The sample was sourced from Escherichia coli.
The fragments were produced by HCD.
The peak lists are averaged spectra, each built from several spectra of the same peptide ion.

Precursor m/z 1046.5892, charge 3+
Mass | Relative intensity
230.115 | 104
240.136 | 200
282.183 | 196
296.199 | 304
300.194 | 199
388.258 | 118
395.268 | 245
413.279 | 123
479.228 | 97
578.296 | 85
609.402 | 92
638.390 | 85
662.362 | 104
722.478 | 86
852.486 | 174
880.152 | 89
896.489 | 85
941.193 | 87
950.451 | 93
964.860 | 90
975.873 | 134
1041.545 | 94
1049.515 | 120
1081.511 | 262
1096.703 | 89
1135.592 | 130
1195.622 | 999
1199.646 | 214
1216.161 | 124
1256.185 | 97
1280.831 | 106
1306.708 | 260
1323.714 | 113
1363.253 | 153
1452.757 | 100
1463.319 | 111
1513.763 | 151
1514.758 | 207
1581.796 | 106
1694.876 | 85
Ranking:
  VISIITLKDLIAYLEEKPEMAEHLAAVK, 99%
Mods: none
Monoisotopic mass: 3136.7458 Da
Explained intensity: 61%
Backbone bonds with an ion: 15 of 27
Protein match: Orotate phosphoribosyltransferase (pyrE, P0A7E3)
Order not shown by the fragments: V1-I2, D9-L10, I11-A12, P18-L24, A25-K28
Fragment matches: {"388.258": "y4", "1195.622": "y11", "1323.714": "y12", "662.362": "y12^2+", "1452.757": "y13", "1581.796": "y14", "1694.876": "y15", "1135.592": "y20^2+", "1199.646": "y21^2+", "1256.185": "y22^2+", "1306.708": "y23^2+", "1363.253": "y24^2+", "1463.319": "y26^2+", "975.873": "y26^3+", "300.194": "b3", "413.279": "b4", "1096.703": "b10", "1280.831": "b12", "282.183": "b3-H2O", "395.268": "b4-H2O", "609.402": "b6-H2O", "722.478": "b7-H2O"}